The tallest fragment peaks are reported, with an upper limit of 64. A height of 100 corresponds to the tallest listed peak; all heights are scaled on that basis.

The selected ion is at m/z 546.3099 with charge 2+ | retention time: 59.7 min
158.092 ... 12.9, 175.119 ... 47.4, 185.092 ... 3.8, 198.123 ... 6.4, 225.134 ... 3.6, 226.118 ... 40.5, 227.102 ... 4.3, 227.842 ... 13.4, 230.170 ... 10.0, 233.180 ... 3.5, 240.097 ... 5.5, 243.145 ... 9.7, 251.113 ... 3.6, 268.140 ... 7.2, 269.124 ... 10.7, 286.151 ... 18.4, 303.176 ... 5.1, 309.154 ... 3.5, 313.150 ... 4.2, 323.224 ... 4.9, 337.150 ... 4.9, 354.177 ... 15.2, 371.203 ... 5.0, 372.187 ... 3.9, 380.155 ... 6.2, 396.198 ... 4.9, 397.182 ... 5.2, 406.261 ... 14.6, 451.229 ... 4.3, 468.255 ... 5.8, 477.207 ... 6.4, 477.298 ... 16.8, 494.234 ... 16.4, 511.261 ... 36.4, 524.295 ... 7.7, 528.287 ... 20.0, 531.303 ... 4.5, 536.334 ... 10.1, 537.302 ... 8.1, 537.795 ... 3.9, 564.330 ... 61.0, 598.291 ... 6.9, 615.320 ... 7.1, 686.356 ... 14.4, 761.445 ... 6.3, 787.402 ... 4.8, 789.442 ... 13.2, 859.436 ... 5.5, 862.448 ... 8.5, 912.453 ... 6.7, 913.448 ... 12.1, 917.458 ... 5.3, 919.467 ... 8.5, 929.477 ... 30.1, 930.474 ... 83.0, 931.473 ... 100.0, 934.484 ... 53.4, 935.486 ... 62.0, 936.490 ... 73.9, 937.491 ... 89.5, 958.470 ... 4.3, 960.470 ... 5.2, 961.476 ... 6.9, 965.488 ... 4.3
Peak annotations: 175.119 -> y1 | 303.176 -> y2 | 528.287 -> y4 | 615.320 -> y5 | 686.356 -> y6 | 406.261 -> b1 | 477.298 -> b2 | 564.330 -> b3 | 789.442 -> b5 | 158.092 -> y1-NH3 | 286.151 -> y2-NH3 | 511.261 -> y4-NH3 | 598.291 -> y5-NH3 | 536.334 -> a3 | 761.445 -> a5 | 537.302 -> prec-H2O(2+) | 537.795 -> prec-NH3(2+) | 313.150 -> int(SPQ) | 354.177 -> int(PQQ)
Matches:
1. [TMTpro]-TASPQQR (confidence 0.99)
Share of listed intensity explained: 29%
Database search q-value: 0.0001
Source protein: CCR4-NOT transcription complex subunit 1 (CNOT1, A5YKK6)
Residues: 1479-1485
Organism: Homo sapiens
Measured neutral mass: 1090.605 Da

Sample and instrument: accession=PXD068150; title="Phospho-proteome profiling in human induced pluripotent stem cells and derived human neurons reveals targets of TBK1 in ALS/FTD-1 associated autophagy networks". The analysed material came from Homo sapiens. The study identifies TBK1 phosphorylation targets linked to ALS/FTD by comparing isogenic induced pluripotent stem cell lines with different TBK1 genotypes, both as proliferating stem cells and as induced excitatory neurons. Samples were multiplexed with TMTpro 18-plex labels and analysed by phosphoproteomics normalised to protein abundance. Recorded for this sample: method: TMTpro 18-plex, Orbitrap HCD MS2. Proteins were digested with trypsin. The experiment used HCD for fragmentation.